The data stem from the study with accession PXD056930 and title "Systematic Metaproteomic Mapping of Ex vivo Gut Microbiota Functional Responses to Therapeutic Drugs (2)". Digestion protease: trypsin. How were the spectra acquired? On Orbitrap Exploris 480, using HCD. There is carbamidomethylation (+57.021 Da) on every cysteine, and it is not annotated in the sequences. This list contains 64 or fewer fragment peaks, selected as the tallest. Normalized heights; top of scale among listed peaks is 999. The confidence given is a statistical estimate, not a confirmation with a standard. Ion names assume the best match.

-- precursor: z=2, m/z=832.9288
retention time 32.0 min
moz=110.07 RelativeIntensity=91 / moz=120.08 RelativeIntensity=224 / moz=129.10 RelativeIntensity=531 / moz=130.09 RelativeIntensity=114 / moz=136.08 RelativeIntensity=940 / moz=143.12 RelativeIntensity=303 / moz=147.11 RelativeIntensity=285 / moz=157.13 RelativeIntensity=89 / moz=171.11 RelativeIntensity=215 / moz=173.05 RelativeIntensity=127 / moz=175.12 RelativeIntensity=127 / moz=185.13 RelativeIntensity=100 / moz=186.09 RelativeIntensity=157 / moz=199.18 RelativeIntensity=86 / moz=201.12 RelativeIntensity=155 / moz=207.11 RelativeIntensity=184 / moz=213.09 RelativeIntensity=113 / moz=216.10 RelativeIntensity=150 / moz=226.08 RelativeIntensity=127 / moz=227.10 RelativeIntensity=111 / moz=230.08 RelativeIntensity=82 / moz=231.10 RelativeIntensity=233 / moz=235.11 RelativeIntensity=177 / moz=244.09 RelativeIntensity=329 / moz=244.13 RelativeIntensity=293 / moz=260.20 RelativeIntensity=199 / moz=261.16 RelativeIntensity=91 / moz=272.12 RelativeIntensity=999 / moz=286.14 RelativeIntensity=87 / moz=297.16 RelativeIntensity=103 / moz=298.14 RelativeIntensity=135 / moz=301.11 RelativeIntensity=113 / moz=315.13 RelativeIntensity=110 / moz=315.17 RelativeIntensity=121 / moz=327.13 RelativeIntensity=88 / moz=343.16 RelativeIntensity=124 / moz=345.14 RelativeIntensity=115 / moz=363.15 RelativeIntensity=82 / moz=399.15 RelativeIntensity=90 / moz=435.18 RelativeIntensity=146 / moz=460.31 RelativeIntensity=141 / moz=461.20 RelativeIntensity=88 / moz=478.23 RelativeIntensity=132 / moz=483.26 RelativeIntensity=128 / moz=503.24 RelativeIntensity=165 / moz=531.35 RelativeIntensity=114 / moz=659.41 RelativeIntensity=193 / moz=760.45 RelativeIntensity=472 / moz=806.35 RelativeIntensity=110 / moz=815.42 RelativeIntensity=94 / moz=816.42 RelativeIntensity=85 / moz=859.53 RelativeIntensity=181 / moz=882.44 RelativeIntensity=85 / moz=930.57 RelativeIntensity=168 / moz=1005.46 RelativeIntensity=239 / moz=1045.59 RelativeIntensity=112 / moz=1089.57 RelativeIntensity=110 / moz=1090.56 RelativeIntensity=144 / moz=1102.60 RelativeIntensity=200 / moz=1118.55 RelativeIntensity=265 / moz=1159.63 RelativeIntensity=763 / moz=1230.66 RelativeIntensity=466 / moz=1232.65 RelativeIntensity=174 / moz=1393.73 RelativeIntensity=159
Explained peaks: y1 = 147.11, y2 = 260.20, y4 = 460.31, y5 = 531.35, y7 = 659.41, y8 = 760.45, y9 = 859.53, y10 = 930.57, y11 = 1045.59, y12 = 1102.60, y13 = 1159.63, y14 = 1230.66, y15 = 1393.73, b2 = 173.05, b3 = 272.12, b4 = 435.18, y1-H2O = 129.10, y1-NH3 = 130.09, a3 = 244.13, internal AV-CO = 143.12, internal AV = 171.11, internal AGG = 186.09, internal VT = 201.12, internal YA-CO = 207.11, internal GGD = 230.08, internal YA = 235.11, internal GDA = 244.09, internal DAV = 286.14, internal AGGD = 301.11, internal GDAV = 343.16, immonium Y = 136.08
Suggested sequence: DGVYAGGDAVTGAATVIK
Match probability: 0.99
Competing matches: none
Modifications: none
Backbone bonds with an ion: 14 of 17